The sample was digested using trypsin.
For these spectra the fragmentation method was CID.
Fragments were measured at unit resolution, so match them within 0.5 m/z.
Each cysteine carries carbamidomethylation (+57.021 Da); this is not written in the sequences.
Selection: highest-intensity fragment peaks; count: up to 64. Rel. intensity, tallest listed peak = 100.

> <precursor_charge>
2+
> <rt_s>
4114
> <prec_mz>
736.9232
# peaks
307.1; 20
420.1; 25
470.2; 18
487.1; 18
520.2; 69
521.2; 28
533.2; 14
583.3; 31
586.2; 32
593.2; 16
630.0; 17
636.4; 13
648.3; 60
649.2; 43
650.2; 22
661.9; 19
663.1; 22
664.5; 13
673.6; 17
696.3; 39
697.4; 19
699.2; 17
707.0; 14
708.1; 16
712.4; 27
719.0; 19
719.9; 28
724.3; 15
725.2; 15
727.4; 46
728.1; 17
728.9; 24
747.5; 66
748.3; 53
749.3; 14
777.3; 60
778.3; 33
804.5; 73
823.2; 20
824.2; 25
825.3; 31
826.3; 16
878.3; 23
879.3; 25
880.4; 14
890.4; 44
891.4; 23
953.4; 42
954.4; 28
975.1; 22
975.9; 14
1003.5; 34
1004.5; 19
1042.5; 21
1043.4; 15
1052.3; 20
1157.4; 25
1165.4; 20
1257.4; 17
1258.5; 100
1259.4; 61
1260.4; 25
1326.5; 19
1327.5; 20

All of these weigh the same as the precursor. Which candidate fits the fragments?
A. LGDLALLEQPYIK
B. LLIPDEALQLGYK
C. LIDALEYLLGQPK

A, i.e. LGDLALLEQPYIK. Matched b and y fragment ions: 11 for A, 1 for B and 1 for C.

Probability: 99%
Assignments: 470.2 b5, 520.2 y4, 521.2 y4 isotope, 583.3 b6, 648.3 y5, 696.3 b7, 697.4 b7 isotope, 777.3 y6, 778.3 y6 isotope, 825.3 b8, 826.3 b8 isotope, 890.4 y7, 891.4 y7 isotope, 953.4 b9, 954.4 b9 isotope, 1003.5 y8, 1004.5 y8 isotope, 1326.5 b12